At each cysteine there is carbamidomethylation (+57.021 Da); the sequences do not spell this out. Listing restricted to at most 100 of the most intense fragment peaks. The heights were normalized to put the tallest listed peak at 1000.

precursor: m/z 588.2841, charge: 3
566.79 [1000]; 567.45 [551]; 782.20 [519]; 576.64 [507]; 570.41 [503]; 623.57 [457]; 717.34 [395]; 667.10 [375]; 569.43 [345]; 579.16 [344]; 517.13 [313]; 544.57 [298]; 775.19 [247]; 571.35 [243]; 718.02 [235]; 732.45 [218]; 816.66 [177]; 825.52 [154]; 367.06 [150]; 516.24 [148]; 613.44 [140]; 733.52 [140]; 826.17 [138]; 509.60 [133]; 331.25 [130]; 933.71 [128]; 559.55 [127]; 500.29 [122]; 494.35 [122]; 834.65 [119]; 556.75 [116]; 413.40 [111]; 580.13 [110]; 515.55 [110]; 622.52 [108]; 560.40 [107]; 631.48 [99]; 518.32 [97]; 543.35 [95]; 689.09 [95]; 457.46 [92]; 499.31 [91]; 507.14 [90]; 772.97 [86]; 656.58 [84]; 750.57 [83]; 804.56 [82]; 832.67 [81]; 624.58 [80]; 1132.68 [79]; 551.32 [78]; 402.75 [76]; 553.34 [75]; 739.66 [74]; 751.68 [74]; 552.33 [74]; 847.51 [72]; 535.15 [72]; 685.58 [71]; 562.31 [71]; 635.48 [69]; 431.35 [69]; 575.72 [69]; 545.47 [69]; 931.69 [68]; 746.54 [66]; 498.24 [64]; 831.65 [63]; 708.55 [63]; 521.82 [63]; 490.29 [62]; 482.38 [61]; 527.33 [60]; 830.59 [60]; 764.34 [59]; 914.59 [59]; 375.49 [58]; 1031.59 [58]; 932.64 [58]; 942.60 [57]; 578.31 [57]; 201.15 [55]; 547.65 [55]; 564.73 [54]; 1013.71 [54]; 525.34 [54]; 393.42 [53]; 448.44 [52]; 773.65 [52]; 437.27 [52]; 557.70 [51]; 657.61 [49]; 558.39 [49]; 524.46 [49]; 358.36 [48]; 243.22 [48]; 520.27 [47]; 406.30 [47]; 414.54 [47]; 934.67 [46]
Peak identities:
331.25  y(3)+
494.35  y(4)+
507.14  b(10)++
516.24  b(5)+
525.34  y(9)++
622.52  y(5)+
689.09  y(12)++
732.45  y(6)-H2O+
750.57  y(6)+
775.19  y(14)++
832.67  y(15)++
942.60  b(9)+
Proposed peptide: VDATEES[-18.0106]DLAQQYGVR
Reliability: less likely, 20%
Close rivals: VDATEESD[-18.0106]LAQQYGVR, less likely, 15%
Measured neutral mass: 1761.830 Da

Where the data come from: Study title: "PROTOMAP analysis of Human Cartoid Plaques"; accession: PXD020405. Origin (species): Homo sapiens. The peptides result from digestion with trypsin. Frag. method: CID. Expect fragment mass errors of up to 0.5 m/z.